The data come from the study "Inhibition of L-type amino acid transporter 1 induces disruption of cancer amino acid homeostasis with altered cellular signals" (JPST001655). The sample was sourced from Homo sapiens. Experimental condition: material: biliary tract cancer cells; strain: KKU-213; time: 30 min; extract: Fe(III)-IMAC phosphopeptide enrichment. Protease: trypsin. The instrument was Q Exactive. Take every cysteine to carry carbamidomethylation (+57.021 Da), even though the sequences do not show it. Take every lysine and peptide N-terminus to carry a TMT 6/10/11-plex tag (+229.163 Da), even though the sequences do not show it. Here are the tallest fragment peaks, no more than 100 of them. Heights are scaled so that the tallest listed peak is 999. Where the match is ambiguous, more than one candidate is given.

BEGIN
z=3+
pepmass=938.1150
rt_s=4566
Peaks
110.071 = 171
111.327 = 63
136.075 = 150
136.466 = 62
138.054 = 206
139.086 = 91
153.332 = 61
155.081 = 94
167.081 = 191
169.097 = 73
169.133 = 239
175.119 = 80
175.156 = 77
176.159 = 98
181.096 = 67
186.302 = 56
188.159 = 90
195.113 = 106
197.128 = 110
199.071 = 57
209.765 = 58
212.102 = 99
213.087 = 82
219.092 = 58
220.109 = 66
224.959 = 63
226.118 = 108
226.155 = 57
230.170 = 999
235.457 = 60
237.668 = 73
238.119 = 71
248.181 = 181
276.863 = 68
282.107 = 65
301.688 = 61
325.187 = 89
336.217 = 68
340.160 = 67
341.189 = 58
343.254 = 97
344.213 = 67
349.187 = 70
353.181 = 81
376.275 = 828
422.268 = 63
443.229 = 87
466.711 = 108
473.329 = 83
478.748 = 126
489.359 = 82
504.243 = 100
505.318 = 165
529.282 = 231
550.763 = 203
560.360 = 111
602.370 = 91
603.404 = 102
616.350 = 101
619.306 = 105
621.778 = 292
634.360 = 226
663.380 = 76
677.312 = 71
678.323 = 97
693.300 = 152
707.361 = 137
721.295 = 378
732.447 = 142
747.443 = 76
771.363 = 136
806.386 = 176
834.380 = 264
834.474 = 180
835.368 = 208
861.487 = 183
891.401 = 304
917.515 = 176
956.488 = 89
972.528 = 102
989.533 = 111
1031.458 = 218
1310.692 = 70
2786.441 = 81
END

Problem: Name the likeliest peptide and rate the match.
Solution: NCGCLGAS[Phospho]PNLEQLQEENLK - almost certain, 99%

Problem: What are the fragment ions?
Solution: 230.17 = cleaved tag, 325.19 = internal PNL, 344.21 = b1, 376.28 = y1, 489.36 = y2, 504.24 = b2, 603.40 = y3, 693.30 = a4, 721.30 = b4, 732.45 = y4, 806.39 = a5, 834.38 = b5, 861.49 = y5, 891.40 = b6, 972.53 = y6-NH3, 1031.46 = b8-H3PO4

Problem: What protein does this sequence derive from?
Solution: Arginine--tRNA ligase, cytoplasmic (RARS1, P54136), residues 31 to 50.

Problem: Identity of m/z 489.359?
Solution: The signal at m/z 489.359 is annotated y2: the last 2 residues (LK), charge 1+.

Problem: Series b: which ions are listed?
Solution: b1, b2, b4, b5 and b6.